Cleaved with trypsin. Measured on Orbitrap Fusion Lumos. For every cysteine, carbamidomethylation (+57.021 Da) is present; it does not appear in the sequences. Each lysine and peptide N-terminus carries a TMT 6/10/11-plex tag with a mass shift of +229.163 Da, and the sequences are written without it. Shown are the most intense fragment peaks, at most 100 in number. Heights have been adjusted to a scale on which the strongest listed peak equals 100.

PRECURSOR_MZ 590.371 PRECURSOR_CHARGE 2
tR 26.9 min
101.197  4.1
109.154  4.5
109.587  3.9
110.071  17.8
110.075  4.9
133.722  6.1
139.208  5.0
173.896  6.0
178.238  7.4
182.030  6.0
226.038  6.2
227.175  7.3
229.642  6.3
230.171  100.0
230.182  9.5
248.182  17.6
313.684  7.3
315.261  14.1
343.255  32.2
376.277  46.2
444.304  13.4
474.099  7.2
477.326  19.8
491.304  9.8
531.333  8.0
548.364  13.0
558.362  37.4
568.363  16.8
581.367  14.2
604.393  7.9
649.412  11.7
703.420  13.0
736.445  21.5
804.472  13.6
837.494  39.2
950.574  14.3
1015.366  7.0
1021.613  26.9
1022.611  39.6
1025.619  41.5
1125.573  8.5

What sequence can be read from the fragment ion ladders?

The precursor's neutral mass is 1178.727 Da, given m/z 590.371 and charge 2+.

y series from the C-terminal end, starting value H2O + H+ (19.018):
y1 376.277: +357.259 = K(+229.16)
y2 477.326: +101.049 = T
y3 548.364: +71.038 = A
y4 649.412: +101.048 = T
y5 736.445: +87.033 = S
y6 837.494: +101.049 = T
From the last y ion to the intact peptide (MH+): 342.24 = L/I with the terminal +229.16

Series: b; read from: N-terminus; start: a proton (1.007):
b1 343.255: +342.248 = L/I with the terminal +229.16
b2 444.304: +101.049 = T
b3 531.333: +87.029 = S
b5 703.420: +172.087 = a gap that could be A + T
b6 804.472: +101.052 = T
Interval from the last b ion to the full peptide (MH+ less H2O): 357.25 = K(+229.16)

Spectrum assigned to LTSTATK (calc. 1178.728 Da). Telling L from I takes more than these masses.

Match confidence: 0.99
Labelled peaks: tag ion at 230.171; a1+ at 315.261; b1+ at 343.255; y1+ at 376.277; b2+ at 444.304; y2+ at 477.326; b3+ at 531.333; y3+ at 548.364; precursor-H2O++ at 581.367; y4+ at 649.412; b5+ at 703.420; y5+ at 736.445; b6+ at 804.472; y6+ at 837.494